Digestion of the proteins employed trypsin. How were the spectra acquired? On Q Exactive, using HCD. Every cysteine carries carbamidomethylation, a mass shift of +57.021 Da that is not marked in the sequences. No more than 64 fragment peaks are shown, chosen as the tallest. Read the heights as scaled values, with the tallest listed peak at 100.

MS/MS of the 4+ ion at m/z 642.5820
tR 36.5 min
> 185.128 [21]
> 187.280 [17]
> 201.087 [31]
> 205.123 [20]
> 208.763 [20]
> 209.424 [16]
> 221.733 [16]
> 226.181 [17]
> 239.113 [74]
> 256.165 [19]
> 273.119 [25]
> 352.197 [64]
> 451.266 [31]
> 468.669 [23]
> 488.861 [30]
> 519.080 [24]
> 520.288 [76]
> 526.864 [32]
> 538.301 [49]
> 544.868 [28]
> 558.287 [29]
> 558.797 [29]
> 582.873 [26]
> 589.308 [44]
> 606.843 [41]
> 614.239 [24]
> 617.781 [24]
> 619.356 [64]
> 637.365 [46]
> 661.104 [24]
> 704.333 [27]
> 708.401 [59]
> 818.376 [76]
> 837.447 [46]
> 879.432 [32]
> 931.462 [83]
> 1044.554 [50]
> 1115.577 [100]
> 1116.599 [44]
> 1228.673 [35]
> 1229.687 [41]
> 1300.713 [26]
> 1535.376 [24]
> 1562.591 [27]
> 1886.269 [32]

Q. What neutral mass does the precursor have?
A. A neutral mass of 2566.299 Da follows from (m/z − 1.00728) × 4.

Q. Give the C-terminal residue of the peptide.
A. H (histidine).

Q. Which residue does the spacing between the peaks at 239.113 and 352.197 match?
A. Gap 113.084: leucine or isoleucine (L/I), residue mass 113.084.

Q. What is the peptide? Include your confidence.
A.
1. THIVSVAEETSNALALINDFASKH: confident

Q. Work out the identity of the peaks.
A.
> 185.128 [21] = internal AL
> 187.280 [17] = none
> 201.087 [31] = internal AE
> 205.123 [20] = none
> 208.763 [20] = none
> 209.424 [16] = none
> 221.733 [16] = none
> 226.181 [17] = none
> 239.113 [74] = b2
> 256.165 [19] = internal ALA
> 273.119 [25] = internal SNA
> 352.197 [64] = b3
> 451.266 [31] = b4
> 468.669 [23] = none
> 488.861 [30] = none
> 519.080 [24] = none
> 520.288 [76] = b5-H2O
> 526.864 [32] = none
> 538.301 [49] = b5
> 544.868 [28] = none
> 558.287 [29] = y10++
> 558.797 [29] = none
> 582.873 [26] = none
> 589.308 [44] = y5
> 606.843 [41] = none
> 614.239 [24] = none
> 617.781 [24] = none
> 619.356 [64] = b6-H2O
> 637.365 [46] = b6
> 661.104 [24] = none
> 704.333 [27] = y6
> 708.401 [59] = b7
> 818.376 [76] = y7
> 837.447 [46] = b8
> 879.432 [32] = none
> 931.462 [83] = y8
> 1044.554 [50] = y9
> 1115.577 [100] = y10
> 1116.599 [44] = none
> 1228.673 [35] = y11
> 1229.687 [41] = y11 M+1
> 1300.713 [26] = none
> 1535.376 [24] = none
> 1562.591 [27] = none
> 1886.269 [32] = none